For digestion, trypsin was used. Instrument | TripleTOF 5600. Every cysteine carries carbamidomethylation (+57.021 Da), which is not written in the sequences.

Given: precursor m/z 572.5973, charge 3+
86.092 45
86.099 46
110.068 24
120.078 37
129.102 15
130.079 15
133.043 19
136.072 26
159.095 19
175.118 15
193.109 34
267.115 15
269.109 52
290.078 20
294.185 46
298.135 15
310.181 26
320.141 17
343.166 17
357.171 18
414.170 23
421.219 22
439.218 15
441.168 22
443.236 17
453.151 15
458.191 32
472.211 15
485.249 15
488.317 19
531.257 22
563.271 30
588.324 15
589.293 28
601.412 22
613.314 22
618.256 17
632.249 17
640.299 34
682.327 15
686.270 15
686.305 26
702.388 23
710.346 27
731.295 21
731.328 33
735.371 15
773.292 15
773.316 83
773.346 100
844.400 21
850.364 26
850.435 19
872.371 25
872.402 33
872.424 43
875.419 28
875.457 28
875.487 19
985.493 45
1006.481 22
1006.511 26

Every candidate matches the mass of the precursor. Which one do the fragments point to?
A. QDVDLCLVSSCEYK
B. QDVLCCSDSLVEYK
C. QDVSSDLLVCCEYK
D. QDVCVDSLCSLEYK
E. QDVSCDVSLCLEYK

A, peptide QDVDLCLVSSCEYK. b and y ions that find a matching peak: 9 for A, 3 for B, 4 for C, 3 for D and 3 for E.

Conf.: 0.99
Matched peaks: 310.181 = y2, 439.218 = y3, 686.270 = y5, 773.316 = y6, 872.371 = y7, 343.166 = b3, 458.191 = b4, 731.295 = b6, 844.400 = b7, 129.102 = y1-H2O, 441.168 = b4-NH3, 86.099 = imm. L/I, 133.043 = imm. C(cam)